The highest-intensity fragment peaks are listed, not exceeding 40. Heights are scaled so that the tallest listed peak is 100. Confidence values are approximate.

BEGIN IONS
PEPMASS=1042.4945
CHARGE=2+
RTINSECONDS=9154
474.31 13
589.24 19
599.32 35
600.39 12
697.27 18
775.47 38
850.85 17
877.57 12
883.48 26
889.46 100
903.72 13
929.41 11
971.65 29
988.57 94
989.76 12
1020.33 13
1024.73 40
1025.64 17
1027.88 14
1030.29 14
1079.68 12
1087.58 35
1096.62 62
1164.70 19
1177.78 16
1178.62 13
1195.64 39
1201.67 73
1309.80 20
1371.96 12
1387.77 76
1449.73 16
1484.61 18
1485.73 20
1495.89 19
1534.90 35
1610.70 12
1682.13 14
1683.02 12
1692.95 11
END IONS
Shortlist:
- DYISAFWNVVNWDEVAR (prob. 0.99)
Chemical formula: C97H134N24O28
Calculated monoisotopic mass: 2082.9799 Da
Precursor mass error: -2.6 ppm
Matched intensity: 66%
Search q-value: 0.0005
Protein match: Superoxide dismutase [Mn] (sodA, P54375)
Protein positions: 180-196
Residues the ladder does not order: D1-Y2, S4-A5, E14-R17
Fragment annotation: 474.31 y4, 589.24 y5, 775.47 y6, 889.46 y7, 988.57 y8, 1087.58 y9, 1201.67 y10, 1387.77 y11, 1534.90 y12, 1692.95 y14, 903.72 y15^2+, 697.27 b6, 883.48 b7, 1096.62 b9, 1195.64 b10, 1309.80 b11, 1495.89 b12, 1610.70 b13, 989.76 y8 M+1

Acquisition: The sample under study is from Bacillus subtilis subsp. subtilis str. 168. Sample details: strain: 168 trp+; material: cells; extract: trypsin digest; method: LTQ Orbitrap Elite, CID. Enzyme: trypsin. Note that fragmentation was by CID. Expect fragment mass errors of up to 0.5 m/z.